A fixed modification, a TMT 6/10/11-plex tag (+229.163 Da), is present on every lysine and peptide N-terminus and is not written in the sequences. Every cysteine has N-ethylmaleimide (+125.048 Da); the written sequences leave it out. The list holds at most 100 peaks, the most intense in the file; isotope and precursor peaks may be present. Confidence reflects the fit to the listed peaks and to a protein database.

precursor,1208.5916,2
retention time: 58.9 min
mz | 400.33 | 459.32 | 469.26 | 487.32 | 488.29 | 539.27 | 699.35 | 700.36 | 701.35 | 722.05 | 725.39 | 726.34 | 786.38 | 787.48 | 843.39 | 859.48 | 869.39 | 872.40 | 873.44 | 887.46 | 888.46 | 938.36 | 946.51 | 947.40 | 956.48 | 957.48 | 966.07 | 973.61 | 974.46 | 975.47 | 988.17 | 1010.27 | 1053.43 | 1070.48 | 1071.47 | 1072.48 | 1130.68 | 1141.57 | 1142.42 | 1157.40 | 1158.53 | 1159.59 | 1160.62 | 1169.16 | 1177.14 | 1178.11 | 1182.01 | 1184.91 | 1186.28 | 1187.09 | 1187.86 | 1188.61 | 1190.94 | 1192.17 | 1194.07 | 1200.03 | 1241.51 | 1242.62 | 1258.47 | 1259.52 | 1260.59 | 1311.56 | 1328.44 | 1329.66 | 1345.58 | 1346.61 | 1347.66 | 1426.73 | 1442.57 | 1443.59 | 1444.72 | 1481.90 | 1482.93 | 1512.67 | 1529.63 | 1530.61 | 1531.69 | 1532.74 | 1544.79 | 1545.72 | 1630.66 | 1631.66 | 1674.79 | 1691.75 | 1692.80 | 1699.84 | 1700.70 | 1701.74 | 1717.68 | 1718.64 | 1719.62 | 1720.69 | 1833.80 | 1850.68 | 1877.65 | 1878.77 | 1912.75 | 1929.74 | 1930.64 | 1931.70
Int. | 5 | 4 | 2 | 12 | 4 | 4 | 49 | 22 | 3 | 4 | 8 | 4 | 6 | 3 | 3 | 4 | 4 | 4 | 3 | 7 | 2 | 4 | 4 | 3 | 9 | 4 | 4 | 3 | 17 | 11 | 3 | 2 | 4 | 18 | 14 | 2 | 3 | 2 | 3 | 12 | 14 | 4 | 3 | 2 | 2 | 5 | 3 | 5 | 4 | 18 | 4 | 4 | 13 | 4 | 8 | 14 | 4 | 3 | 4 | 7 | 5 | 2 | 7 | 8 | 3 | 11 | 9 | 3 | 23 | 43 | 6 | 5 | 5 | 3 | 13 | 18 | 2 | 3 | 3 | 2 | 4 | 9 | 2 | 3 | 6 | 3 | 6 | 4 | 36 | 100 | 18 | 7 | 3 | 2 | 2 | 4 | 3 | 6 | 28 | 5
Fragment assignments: 539.27 [y(4)]; 725.39 [y(5) +W]; 872.40 [y(6) +F]; 1070.48 [y(8) +PT]; 1157.40 [y(9) +S]; 1258.47 [y(10) +T]; 1345.58 [y(11) +S]; 1442.57 [y(12) +P]; 1529.63 [y(13) +S]; 1630.66 [y(14) +T]; 1717.68 [y(15) +S]; 1929.74 [y(17) +PD]; 400.33 [b(2) +LG]; 487.32 [b(3) +S]; 699.35 [b(5) +PD]; 786.38 [b(6) +S]; 887.46 [b(7) +T]; 974.46 [b(8) +S]; 1071.47 [b(9) +P]; 1158.53 [b(10) +S]; 1259.52 [b(11) +T]; 1346.61 [b(12) +S]; 1443.59 [b(13) +P]; 1544.79 [b(14) +T]; 1691.75 [b(15) +F]; 1512.67 [y(13)-NH3]; 1700.70 [y(15)-NH3]; 1912.75 [y(17)-NH3]; 469.26 [b(3)-H2O]; 869.39 [b(7)-H2O]; 956.48 [b(8)-H2O]; 459.32 [a(3)]; 946.51 [a(8)]; 488.29 [b(3) M+1]; 700.36 [b(5) M+1]; 726.34 [y(5) M+1]; 787.48 [b(6) M+1]; 888.46 [b(7) M+1]; 957.48 [b(8)-H2O M+1]; 975.47 [b(8) M+1]; 1072.48 [b(9) M+1]; 1159.59 [b(10) M+1]; 1260.59 [b(11) M+1]; 1347.66 [b(12) M+1]; 1444.72 [b(13) M+1]; 1545.72 [b(14) M+1]; 1701.74 [y(15)-NH3 M+1]
Proposed sequence: LGSPDSTSPSTSPTFWNYSR, 99%
Formula: C104[13C]4H159N26[15N]O36
Mass error: +5.8 ppm
Bond coverage: 14 of 19
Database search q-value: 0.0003
Taxon: Mus musculus

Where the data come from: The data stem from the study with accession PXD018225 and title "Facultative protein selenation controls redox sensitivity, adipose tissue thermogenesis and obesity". The sample was sourced from Mus musculus. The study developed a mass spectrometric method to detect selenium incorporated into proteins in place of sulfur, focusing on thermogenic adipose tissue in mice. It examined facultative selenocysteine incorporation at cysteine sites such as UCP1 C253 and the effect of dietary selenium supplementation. Digestion of the proteins employed trypsin. Acquisition details: instrument LTQ Orbitrap Velos, fragmentation CID. Low-resolution MS/MS; allow 0.5 m/z on fragment masses.